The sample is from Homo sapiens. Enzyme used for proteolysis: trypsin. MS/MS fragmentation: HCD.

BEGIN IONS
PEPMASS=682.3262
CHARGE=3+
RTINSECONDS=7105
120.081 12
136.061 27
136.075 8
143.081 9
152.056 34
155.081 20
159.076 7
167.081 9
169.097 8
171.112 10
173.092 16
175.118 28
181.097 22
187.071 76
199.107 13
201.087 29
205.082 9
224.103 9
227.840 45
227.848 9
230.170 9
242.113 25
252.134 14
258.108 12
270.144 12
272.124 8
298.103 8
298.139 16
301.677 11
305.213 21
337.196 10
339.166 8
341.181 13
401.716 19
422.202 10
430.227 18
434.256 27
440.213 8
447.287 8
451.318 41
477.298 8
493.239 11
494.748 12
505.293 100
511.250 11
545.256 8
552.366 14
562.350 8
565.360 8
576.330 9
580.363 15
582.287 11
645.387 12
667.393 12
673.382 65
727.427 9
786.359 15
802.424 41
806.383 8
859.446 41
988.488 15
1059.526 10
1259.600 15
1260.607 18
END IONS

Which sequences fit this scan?
[TMTpro]-EAPAEGEAAEPGSPTAAEG
Posterior probability: 0.99

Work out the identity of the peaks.
- y2-H2O, 187.071
- y2, 205.082
- internal-PGS-H2O, 224.103
- internal-PGS, 242.113
- internal-PTA-H2O, 252.134
- y3-H2O, 258.108
- internal-PTA, 270.144
- internal-EAA, 272.124
- internal-PAE, 298.139
- whole tag, 305.213
- internal-PGSP, 339.166
- internal-PTAA, 341.181
- b1, 434.256
- internal-PGSPT, 440.213
- a2, 477.298
- b2, 505.293
- internal-PGSPTA, 511.250
- y6, 545.256
- a4, 645.387
- b4, 673.382
- y9, 786.359
- b5, 802.424
- b6, 859.446
- b7, 988.488
- b8, 1059.526
- b10, 1259.600
- b10 13C, 1260.607

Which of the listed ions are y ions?
y2, y6 and y9.